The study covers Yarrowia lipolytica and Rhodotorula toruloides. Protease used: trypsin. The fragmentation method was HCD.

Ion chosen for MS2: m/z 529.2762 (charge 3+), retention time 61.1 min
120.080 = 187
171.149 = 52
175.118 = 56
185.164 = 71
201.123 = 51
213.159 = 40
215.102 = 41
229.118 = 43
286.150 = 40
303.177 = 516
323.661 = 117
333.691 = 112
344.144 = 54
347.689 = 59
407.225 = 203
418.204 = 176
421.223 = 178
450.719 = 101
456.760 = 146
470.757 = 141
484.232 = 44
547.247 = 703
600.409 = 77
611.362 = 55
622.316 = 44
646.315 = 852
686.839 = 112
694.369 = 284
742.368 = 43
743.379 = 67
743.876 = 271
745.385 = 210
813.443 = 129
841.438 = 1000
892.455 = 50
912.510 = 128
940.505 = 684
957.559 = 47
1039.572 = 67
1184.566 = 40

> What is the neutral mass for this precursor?
1584.807 Da, calculated as (m/z − 1.00728) × 3.

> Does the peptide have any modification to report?
Yes, report N-ethylmaleimide on C2.

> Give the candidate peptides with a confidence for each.
VC[+125.0477]RPLFVVEDQR - almost certain, 99%

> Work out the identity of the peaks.
mz,ion
120.080,F immonium
175.118,y1
201.123,VE-CO internal
229.118,VE internal
286.150,y2-NH3
303.177,y2
323.661,y5++
344.144,VED internal
347.689,b5++
418.204,y3
421.223,b6++
470.757,b7++
484.232,b3
547.247,y4
646.315,y5
694.369,b5
743.876,y11++
745.385,y6
813.443,a6
841.438,b6
892.455,y7
912.510,a7
940.505,b7
1039.572,b8

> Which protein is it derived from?
DNA-directed RNA polymerase subunit beta (RHTO0S_08e08746g, A0A061BAM6, Rhodotorula toruloides), residues 657 to 668; number of other genes with the same peptide: 2.

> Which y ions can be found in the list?
y1, y2, y3, y4, y5, y6, y7 and y11.